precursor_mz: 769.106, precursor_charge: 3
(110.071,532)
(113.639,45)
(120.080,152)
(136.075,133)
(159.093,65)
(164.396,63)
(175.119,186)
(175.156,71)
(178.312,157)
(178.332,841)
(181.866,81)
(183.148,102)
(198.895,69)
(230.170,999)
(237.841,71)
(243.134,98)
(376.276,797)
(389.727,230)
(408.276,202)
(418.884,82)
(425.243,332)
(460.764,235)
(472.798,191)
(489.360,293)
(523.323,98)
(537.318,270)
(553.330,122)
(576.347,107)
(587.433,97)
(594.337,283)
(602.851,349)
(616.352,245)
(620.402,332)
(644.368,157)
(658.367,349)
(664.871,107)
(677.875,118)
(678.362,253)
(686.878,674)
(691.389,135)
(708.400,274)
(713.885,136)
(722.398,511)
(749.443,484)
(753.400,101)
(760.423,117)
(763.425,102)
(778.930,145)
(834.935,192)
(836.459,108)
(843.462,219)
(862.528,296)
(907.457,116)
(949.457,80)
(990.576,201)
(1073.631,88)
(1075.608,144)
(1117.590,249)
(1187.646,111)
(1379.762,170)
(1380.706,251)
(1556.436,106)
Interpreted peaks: 230.170 cleaved tag | 243.134 int. LE | 376.276 y1 | 408.276 b3 2+ | 472.798 b4 2+ | 489.360 y2 | 537.318 b5 2+ | 587.433 b1 | 594.337 b6 2+ | 620.402 y3 | 658.367 b7 2+ | 677.875 b8-H2O 2+ | 678.362 b8-NH3 2+ | 686.878 b8 2+ | 713.885 b9-NH3 2+ | 722.398 b9 2+ | 749.443 y4 | 763.425 prec-NH3 3+ | 778.930 b10 2+ | 834.935 b11-NH3 2+ | 843.462 b11 2+ | 862.528 y5 | 990.576 y7 | 1073.631 b5
Best candidate: [+229.1629]-K[+229.1629]VEEENQGALEMIK[+229.1629]
Estimated confidence: 0.99
Other candidates: n/a
PTMs: a TMT 6/10/11-plex tag on the N-terminus, a TMT 6/10/11-plex tag on K1 and a TMT 6/10/11-plex tag on K14
Elemental formula: C92[13C]12H176N21[15N]3O31S
Calculated mass: 2304.2968 Da
Intensity explained: 53%
Species: Homo sapiens
Order not fixed by the main ion series: V2-E3

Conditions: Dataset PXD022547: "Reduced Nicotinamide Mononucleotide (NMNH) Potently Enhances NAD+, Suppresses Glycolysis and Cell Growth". Organism of origin: Homo sapiens. enzyme=trypsin. Acquisition details: instrument Orbitrap Fusion Lumos, fragmentation HCD.